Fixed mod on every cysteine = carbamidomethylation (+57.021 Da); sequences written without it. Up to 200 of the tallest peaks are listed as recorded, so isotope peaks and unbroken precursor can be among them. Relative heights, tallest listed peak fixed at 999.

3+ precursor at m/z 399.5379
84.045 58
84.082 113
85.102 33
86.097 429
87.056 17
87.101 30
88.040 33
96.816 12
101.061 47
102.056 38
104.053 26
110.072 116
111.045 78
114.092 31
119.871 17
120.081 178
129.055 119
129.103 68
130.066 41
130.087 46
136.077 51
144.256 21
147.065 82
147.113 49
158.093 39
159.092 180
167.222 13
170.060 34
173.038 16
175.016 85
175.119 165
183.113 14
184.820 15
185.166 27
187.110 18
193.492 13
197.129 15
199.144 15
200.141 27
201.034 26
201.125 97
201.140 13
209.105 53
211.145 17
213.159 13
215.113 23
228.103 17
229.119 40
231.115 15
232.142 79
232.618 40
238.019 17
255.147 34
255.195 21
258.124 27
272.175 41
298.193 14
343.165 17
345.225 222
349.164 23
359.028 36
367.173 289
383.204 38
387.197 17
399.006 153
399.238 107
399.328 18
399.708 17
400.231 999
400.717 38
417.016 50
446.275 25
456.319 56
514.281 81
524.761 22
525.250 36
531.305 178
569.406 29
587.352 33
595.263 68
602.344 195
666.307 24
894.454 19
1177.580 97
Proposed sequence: HATGPMAWLGR - 0.99
Modified residues: none
Formula: C53H81N17O13S
Error: -0.1 ppm
Bond coverage: 8 of 10
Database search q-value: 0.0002
Neutral mass: 1195.592 Da
Residues whose order the peaks leave open: H1-A2, T3-G4
Assignments: 86.097 = imm L/I, 87.101 = imm L/I M+1, 104.053 = imm M, 110.072 = imm H, 158.093 = y1-NH3+, 159.092 = imm W, 175.119 = y1+, 209.105 = b2+, 215.113 = y2-NH3+, 232.142 = y2+, 232.618 = b5++, 258.124 = AW internal, 345.225 = y3+, 349.164 = b4-H2O+, 367.173 = b4+, 514.281 = y4-NH3+, 531.305 = y4+, 595.263 = b6+, 602.344 = y5+, 666.307 = b7+

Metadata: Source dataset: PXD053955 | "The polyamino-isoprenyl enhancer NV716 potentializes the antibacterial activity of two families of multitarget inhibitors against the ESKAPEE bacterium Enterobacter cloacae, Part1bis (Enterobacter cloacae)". Species: Enterobacter cloacae. The sample was digested using trypsin. The measurements were made on Q Exactive Plus. Multiply charged fragments may be listed at their singly charged m/z, since the data were charge-deconvoluted.